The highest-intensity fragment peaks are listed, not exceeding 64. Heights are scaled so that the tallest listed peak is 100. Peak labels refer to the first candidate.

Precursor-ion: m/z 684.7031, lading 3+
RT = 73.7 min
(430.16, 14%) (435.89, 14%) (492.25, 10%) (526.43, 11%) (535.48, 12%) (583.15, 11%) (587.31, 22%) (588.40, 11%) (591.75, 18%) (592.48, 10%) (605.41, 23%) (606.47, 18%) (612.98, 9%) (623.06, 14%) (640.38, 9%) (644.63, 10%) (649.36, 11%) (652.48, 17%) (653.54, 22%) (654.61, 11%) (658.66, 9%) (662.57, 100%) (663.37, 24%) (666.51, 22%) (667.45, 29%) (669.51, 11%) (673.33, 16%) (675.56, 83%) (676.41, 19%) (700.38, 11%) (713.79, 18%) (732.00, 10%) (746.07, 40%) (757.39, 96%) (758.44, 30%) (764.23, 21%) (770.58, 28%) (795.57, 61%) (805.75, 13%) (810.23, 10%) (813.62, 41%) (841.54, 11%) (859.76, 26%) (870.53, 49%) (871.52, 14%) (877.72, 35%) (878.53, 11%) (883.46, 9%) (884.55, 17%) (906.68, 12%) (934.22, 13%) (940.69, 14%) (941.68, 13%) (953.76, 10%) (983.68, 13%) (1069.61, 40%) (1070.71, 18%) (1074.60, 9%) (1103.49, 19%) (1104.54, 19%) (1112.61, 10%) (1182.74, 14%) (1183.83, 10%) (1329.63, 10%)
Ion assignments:
435.89: y_8²⁺
492.25: y_9²⁺
526.43: b_5 or b_10-H2O²⁺
535.48: b_10²⁺
587.31: y_5
588.40: y_5 isotope
591.75: b_11²⁺
700.38: y_6
757.39: y_7
758.44: y_7 isotope
764.23: y_14²⁺
813.62: y_15²⁺
841.54: b_8
859.76: b_16²⁺
870.53: y_8
871.52: y_8 isotope
877.72: y_16²⁺
934.22: y_17²⁺
940.69: b_9
953.76: b_18²⁺
983.68: y_9
1069.61: b_10
1070.71: b_10 isotope
1112.61: y_10
1182.74: b_11
1183.83: b_11 isotope
ID: GQIKVGEEVEIIGLHDTSK, probability 99%
PTMs: none
Elemental formula: C89H150N24O31
Calculated mass: 2051.0899 Da
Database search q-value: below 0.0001
Protein: Elongation factor Tu (tuf, A6QEK0)
Protein's organism: Staphylococcus aureus
Neutral mass: 2051.087 Da
Order not shown by the fragments: G1-Q2, G6-E8, H15-D16, T17-S18

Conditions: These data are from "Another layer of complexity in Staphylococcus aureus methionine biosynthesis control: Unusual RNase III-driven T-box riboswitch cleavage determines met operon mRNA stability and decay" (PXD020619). The specimen is from Staphylococcus aureus subsp. aureus str. Newman. Conditions of this sample: strain: Newman; material: cells; medium: chemically defined medium without methionine; treatment: methionine addition after methionine deprivation; dose: 10 mM methionine; time: 60 min after methionine addition; method: Orbitrap Elite, label-free. Proteins were cut into peptides with trypsin. The experiment used CID for fragmentation. The fragment scans are low resolution (about ±0.5 m/z).